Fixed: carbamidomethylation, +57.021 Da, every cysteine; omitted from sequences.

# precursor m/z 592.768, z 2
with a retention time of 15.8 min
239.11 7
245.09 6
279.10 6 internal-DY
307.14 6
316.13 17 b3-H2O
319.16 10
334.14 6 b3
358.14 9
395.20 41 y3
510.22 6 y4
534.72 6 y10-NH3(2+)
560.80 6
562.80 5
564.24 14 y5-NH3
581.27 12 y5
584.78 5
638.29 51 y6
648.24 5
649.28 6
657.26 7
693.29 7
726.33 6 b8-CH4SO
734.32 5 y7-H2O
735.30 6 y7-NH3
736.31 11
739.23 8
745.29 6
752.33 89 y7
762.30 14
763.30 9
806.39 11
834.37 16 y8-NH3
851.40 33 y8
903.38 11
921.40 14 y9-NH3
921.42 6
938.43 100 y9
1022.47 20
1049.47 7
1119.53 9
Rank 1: VM[+15.9949]SVNGADYGR
Probability correct: 0.99
Competing matches: nothing close
Modified residues: oxidation on M2
Molecular formula: C48H77N15O18S
Matched intensity: 69%
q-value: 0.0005

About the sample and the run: Digestion: trypsin. The mass spectrometer was timsTOF Pro.